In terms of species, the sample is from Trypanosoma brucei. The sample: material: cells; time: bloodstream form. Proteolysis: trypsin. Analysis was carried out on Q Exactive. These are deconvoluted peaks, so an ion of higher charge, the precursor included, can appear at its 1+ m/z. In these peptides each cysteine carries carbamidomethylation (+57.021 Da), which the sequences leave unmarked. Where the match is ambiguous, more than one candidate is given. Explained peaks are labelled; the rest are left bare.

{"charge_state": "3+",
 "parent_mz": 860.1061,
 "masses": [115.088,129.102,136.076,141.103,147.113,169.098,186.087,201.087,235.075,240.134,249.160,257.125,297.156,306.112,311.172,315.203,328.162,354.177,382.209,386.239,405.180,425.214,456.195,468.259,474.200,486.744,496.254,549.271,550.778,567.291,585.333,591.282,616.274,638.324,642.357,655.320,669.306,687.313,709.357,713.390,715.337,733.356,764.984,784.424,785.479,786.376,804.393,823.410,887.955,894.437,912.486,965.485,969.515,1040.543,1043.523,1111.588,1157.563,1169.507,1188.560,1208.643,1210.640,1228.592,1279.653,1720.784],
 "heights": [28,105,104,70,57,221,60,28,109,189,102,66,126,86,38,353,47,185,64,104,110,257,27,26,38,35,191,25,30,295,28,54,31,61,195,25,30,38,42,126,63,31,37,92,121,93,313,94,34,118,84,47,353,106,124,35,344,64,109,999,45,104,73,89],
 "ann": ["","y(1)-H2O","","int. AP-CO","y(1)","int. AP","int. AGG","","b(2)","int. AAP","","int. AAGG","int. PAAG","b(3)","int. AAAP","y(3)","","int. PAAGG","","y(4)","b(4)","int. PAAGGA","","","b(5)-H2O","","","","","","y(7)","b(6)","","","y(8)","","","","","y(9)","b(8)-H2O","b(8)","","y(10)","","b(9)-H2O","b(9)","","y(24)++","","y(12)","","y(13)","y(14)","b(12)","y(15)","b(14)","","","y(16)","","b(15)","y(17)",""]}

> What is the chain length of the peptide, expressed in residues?
33 residues in total.

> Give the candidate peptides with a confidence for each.
M[Oxidation]SAVSVAAAPAAGGAAAPAAGGAAAGGAAAPAK, 99%

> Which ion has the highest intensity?
The peak at m/z 1208.643 is assigned to y(16), which represents the last 16 residues (PAAGGAAAGGAAAPAK), charge 1+.

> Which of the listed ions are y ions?
y1, y3, y4, y7, y8, y9, y10, y12, y13, y14, y15, y16, y17 and y24.